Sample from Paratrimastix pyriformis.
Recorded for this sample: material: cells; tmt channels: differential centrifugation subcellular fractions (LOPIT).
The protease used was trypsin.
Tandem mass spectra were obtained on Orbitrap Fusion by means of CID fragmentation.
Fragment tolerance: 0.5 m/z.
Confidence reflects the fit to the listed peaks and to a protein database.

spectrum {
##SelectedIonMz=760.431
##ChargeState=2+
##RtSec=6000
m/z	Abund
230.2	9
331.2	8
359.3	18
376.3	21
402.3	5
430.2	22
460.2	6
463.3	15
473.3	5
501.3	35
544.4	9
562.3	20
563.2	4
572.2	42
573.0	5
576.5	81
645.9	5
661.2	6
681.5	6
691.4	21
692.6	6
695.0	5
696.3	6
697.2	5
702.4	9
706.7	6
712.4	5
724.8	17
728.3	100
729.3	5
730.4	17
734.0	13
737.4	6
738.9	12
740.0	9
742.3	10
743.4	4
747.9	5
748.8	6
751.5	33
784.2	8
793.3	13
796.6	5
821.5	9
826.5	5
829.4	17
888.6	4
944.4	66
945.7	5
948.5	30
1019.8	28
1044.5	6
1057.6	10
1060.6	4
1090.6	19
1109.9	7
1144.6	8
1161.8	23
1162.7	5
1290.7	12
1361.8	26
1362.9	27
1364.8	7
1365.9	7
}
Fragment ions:
- y1, 376.3
- y2, 463.3
- y3, 576.5
- y4, 691.4
- y6, 948.5
- y8, 1090.6
- y9, 1161.8
- b2, 430.2
- b3, 501.3
- b4, 572.2
- b6, 829.4
- b7, 944.4
- b8, 1057.6
- a1, 331.2
- a2, 402.3
- a3, 473.3
- a4, 544.4
- a5, 730.4
- b1 or y1-NH3, 359.3
- b9 or y9-NH3, 1144.6
- prec-H2O 2+, 751.5
- b4 13C, 573.0
- y9 13C, 1162.7
Top hit: [TMT6plex]-EAAAWADLSK[TMT6plex] (99%)
Modifications: a TMT 6/10/11-plex tag on the N-terminus and a TMT 6/10/11-plex tag on K10
Formula: C63[13C]8H112N14[15N]2O20
Share of listed intensity explained: 53%
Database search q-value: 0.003
Source protein: S1/P1 Nuclease (PAPYR_6817, A0ABQ8UEG6)
Protein positions: 60-69
Species: Paratrimastix pyriformis
Specificity: one end was not made by the enzyme